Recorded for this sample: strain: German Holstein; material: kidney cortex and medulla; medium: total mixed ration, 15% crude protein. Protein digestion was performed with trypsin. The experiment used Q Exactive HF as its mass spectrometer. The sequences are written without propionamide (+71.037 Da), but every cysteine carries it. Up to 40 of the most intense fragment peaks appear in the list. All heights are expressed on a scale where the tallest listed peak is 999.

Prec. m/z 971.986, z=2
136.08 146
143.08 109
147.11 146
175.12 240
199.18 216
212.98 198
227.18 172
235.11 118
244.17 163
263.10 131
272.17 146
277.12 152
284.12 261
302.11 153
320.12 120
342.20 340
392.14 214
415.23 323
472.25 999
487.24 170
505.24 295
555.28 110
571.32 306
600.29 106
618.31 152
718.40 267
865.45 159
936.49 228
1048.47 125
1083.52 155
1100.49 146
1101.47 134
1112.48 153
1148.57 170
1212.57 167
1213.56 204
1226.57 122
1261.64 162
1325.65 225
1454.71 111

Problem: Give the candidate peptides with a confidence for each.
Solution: LLDFELEM(+15.99)AFFVGPGNK, probability 99%

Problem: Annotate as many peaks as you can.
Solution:
mz,ion
472.25,y5
342.20,b3
415.23,y4
571.32,y6
718.40,y7
936.49,y9
1325.65,y12
199.18,a2
392.14,internal DFE
227.18,b2
1148.57,y11-CH4SO
1212.57,y11
865.45,y8
1083.52,y10
618.31,b5
277.12,internal FE
147.11,y1
263.10,internal DF
235.11,internal DF-CO
1454.71,y13
600.29,b5-H2O

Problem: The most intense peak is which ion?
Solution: The annotation at m/z 472.25 is y5, which stands for the last 5 residues (GPGNK), charge 1+.

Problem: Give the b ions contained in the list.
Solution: b2, b3 and b5.

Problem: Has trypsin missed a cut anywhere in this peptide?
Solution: There are none.